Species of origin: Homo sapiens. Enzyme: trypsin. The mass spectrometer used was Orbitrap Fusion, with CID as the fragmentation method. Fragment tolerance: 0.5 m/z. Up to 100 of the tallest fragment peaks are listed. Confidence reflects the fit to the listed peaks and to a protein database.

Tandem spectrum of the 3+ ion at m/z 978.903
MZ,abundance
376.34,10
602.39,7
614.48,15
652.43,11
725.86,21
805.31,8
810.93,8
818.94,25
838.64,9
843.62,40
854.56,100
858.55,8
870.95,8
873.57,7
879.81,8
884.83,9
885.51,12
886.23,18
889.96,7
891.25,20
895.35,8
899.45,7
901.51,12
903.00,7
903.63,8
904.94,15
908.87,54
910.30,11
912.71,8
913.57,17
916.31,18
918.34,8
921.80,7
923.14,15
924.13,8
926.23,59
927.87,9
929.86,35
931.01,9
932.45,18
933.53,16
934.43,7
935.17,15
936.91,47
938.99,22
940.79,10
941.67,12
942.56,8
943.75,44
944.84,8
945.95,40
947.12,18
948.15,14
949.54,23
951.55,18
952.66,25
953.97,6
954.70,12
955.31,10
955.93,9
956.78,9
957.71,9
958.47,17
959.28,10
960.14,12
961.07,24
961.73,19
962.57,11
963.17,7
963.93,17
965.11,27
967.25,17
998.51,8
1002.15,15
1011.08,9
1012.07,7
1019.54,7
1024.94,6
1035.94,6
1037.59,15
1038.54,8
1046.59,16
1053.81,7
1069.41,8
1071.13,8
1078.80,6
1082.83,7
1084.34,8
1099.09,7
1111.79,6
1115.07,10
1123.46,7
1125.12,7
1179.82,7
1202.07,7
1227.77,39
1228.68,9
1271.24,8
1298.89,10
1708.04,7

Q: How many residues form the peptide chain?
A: Number of residues: 19.

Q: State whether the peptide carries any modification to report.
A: Yes. Modification(s): a TMT 6/10/11-plex tag on the N-terminus, a TMT 6/10/11-plex tag on K1, acetylation on K17 and a TMT 6/10/11-plex tag on K19.

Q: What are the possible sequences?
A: [TMT6plex]-K[TMT6plex]EDLVFIFWAPESAPLK[Acetyl]SK[TMT6plex] (high, 98%)

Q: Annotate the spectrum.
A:
854.56	b10++
843.62	y5
1227.77	y9
818.94	b9++
725.86	b8++
1046.59	b14++
1037.59	b14-H2O++
614.48	y9++
1002.15	b13-H2O++
652.43	b7++
1298.89	y10
376.34	y1
1228.68	y9 isotope
1011.08	b13++
1271.24	b18-H2O++
1708.04	b10
903.00	b11++

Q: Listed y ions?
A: y1, y5, y9 and y10.